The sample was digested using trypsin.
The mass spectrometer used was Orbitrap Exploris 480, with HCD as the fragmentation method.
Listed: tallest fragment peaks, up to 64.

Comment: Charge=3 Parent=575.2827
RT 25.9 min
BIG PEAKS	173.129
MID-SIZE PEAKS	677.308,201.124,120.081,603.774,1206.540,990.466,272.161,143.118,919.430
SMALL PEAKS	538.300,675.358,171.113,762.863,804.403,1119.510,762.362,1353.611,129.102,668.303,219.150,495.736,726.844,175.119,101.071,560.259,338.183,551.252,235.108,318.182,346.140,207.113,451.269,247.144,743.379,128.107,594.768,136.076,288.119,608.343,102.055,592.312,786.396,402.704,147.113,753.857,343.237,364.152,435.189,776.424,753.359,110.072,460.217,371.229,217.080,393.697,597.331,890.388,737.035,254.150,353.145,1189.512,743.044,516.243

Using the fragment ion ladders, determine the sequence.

The 3+ precursor ion, m/z 575.2827, has neutral mass 1722.826 Da.

The y ions, taken from the C-terminus, build up from water plus a proton (19.018):
y1 175.119: +156.101 = R
y2 338.183: +163.064 = Y
y3 451.269: +113.086 = L/I
y4 538.300: +87.031 = S
y5 675.358: +137.058 = H
y6 804.403: +129.045 = E
y7 919.430: +115.027 = D
y8 990.466: +71.036 = A
y9 1119.510: +129.044 = E
y10 1206.540: +87.030 = S
y11 1353.611: +147.071 = F
MH+ exceeds the last y ion by 370.22, corresponding to unidentified residues

b series, N-terminal residue first, counted from a proton (1.007):
b2 201.124: +200.117 = tentatively L/I + S, or T + V, order unknown
b3 272.161: +71.037 = A
b4 371.229: +99.068 = V

Putting the steps together: [200.117]AVFSEADEHSLYR. This is not a full sequence. Each L may be isoleucine.

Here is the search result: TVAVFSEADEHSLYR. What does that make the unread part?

200.117 Da is TV, whose residues add up to 200.116.
Peptide mass: 1722.821 Da (calculated).

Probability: 99%
Annotation: a2 = 173.13, y11(2+) = 677.31, b2 = 201.12, imm F = 120.08, y10(2+) = 603.77, y10 = 1206.54, y8 = 990.47, b3 = 272.16, int. VA-CO = 143.12, y7 = 919.43, y4 = 538.30, y5 = 675.36, int. VA = 171.11, y13(2+) isotope = 762.86, y6 = 804.40, y9 = 1119.51, y13(2+) = 762.36, y11 = 1353.61, y11-H2O(2+) = 668.30, int. VF-CO = 219.15, y8(2+) = 495.74, y12(2+) = 726.84, y1 = 175.12, y9(2+) = 560.26, y2 = 338.18, y9-H2O(2+) = 551.25, int. FS = 235.11, int. AVF = 318.18, int. FSE-H2O = 346.14, int. FS-CO = 207.11, y3 = 451.27, int. VF = 247.14, y10-H2O(2+) = 594.77, imm Y = 136.08, int. SEA = 288.12, imm E = 102.06, y6-H2O = 786.40, y6(2+) = 402.70, y13-H2O(2+) isotope = 753.86, a4 = 343.24, int. FSE = 364.15, int. FSEA = 435.19, y13-H2O(2+) = 753.36, imm H = 110.07, y7(2+) = 460.22, b4 = 371.23, int. SE = 217.08, y6-H2O(2+) = 393.70, b3-H2O = 254.15, y10-NH3 = 1189.51